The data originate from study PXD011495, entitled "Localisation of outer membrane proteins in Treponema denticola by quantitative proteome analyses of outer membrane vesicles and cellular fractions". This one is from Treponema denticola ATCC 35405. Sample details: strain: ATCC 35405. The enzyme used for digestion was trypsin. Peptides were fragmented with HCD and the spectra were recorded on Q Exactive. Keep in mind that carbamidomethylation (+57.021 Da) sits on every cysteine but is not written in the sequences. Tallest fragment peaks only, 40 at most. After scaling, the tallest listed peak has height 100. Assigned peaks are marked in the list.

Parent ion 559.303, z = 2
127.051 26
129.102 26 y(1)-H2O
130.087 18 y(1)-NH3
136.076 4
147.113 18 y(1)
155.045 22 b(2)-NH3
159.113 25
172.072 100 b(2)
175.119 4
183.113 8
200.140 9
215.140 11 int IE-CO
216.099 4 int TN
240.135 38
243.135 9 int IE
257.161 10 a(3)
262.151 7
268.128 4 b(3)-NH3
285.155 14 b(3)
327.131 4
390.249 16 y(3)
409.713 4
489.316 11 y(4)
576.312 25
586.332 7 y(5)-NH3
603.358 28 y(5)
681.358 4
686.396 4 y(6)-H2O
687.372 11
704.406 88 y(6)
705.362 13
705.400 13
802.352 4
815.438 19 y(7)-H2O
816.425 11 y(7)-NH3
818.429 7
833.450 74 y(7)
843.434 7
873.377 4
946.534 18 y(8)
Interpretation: GNIETNVSRK
P(correct): 0.99
Backbone bonds with an ion: 7 of 9; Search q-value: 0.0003; From protein: Glucosamine-6-phosphate deaminase (nagB, Q73QV6); Location: 261-270; Organism: Treponema denticola